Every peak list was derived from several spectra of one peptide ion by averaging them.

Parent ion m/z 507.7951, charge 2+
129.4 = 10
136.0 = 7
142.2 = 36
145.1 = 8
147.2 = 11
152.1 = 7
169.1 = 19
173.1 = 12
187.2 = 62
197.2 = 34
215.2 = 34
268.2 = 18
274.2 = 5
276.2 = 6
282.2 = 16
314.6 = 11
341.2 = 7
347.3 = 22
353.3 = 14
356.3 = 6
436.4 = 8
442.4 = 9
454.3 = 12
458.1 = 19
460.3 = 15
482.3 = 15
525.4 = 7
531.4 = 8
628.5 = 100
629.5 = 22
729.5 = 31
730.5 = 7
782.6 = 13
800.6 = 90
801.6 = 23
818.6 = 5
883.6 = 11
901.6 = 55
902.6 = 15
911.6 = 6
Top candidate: ITATPALAEK [99%]
Formula: C45H79N11O15; Bond coverage: 9 of 9
Fragment matches: y1 = 147.2, y2 = 276.2, y3 = 347.3, y4 = 460.3, y5 = 531.4, y6 = 628.5, y7 = 729.5, y8 = 800.6, y9 = 901.6, b2 = 215.2, y7-18^2+ = 356.3, y8-18 = 782.6, y9-18 = 883.6, b2-18 = 197.2, b3-18 = 268.2, a2 = 187.2, y4-18 or y9-18^2+ = 442.4, y6 isotope = 629.5, y7 isotope = 730.5, y8 isotope = 801.6, y9 isotope = 902.6

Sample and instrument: The sample was taken from Zea mays. For these spectra the fragmentation method was HCD. The fragment scans are low resolution (about ±0.5 m/z).